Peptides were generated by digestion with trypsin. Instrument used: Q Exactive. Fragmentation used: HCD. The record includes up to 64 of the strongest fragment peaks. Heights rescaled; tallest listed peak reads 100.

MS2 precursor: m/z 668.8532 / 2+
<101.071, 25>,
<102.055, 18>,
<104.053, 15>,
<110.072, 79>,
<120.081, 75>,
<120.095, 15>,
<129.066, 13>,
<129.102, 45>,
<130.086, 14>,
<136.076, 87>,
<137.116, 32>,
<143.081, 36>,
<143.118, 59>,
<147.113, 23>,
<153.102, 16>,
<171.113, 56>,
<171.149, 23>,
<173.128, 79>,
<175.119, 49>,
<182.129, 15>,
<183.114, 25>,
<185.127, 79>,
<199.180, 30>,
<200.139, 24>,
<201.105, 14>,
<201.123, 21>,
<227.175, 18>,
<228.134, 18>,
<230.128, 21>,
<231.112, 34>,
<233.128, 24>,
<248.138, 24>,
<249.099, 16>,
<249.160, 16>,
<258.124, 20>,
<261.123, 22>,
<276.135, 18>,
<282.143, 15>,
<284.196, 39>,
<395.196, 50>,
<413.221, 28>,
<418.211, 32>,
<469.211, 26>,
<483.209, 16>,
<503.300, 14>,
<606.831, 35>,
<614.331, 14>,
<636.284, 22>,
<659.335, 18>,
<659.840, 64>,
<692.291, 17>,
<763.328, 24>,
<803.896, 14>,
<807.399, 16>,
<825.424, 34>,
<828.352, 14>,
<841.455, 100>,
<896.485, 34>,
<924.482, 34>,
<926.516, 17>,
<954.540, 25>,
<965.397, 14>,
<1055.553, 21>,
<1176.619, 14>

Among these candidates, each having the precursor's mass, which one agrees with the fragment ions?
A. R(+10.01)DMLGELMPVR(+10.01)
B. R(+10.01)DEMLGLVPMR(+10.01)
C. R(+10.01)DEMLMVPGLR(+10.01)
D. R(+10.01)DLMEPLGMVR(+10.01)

B
b and y ions matched in the spectrum: 5 for A, 7 for B, 4 for C and 4 for D.

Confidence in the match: 0.99
Peak assignments:
185.127 → y1
413.221 → y3
926.516 → y8
1055.553 → y9
282.143 → b2
825.424 → b7
924.482 → b8
807.399 → b7-H2O
896.485 → a8
659.840 → precursor-H2O++
102.055 → imm. E
104.053 → imm. M